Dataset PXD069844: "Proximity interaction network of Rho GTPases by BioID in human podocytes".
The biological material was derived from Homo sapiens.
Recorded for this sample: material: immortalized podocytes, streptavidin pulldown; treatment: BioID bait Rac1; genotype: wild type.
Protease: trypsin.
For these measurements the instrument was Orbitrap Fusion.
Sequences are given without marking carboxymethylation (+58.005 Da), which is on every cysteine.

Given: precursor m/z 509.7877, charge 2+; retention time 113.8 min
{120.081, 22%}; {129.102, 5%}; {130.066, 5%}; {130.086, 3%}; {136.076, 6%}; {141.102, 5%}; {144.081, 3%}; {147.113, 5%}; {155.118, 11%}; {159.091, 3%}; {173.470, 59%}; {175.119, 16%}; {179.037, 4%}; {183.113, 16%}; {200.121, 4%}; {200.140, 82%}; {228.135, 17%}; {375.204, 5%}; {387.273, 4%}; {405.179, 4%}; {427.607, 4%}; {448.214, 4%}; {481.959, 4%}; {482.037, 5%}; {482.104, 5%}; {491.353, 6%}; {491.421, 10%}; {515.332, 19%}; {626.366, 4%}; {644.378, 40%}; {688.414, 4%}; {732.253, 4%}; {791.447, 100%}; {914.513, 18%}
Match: NLFEQLVR
Assignment confidence: secure, 99%
Mods: none; Mass error: +0.1 ppm; Explained intensity: 62%; Cleavages seen: 5 of 7; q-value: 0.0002; Protein: Rac GTPase-activating protein 1 (RACGAP1, Q9H0H5); Residues: 10-17; Neutral mass: 1017.561 Da; Order taken from the database: N1-L2, L6-V7
Peak labels: 791.447 -> y6+ | 200.140 -> a2+ | 644.378 -> y5+ | 120.081 -> F immonium | 515.332 -> y4+ | 228.135 -> b2+ | 175.119 -> y1+ | 375.204 -> b3+ | 626.366 -> y5-H2O+ | 387.273 -> y3+ | 405.179 -> internal FEQ